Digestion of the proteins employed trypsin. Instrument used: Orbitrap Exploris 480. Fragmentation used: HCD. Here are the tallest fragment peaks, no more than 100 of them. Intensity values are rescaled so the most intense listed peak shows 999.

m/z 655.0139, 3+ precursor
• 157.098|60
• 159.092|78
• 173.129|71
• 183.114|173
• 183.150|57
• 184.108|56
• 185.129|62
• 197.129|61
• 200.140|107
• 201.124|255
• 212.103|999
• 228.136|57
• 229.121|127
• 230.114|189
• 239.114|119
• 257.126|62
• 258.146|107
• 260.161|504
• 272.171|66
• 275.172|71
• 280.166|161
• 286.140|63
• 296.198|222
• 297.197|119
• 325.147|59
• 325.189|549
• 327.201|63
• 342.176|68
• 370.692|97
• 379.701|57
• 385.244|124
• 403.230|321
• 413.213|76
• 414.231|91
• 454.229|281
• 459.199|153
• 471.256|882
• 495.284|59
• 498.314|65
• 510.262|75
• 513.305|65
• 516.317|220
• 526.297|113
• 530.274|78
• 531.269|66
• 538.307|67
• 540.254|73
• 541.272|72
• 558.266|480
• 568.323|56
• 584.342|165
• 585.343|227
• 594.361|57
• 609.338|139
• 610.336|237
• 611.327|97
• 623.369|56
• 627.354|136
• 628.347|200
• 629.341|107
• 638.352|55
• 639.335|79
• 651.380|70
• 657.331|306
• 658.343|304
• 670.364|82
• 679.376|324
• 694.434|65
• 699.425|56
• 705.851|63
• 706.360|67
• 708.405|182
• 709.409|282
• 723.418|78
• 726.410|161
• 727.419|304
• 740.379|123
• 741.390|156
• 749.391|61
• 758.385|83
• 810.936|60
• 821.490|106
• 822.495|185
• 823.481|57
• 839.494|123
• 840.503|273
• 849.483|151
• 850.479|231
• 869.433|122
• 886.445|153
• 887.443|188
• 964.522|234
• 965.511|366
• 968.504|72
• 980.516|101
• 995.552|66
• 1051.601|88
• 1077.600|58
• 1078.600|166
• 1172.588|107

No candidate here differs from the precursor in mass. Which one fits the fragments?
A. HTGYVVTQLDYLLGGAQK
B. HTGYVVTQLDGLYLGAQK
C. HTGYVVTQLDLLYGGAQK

Choice B, HTGYVVTQLDGLYLGAQK.

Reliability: 0.99
Assigned peaks:
  239.11 b2
  257.13 internal GAQ
  258.15 y2-NH3
  275.17 y2
  286.14 internal LDG
  370.69 b7-H2O²⁺
  379.70 b7²⁺
  403.23 y4
  459.20 b4
  516.32 y5
  530.27 a5
  540.25 b5-H2O
  558.27 b5
  629.34 a6
  639.34 b6-H2O
  657.33 b6
  679.38 y6
  740.38 b7-H2O
  758.39 b7
  849.48 y8
  886.45 b8
  964.52 y9
  1077.60 y10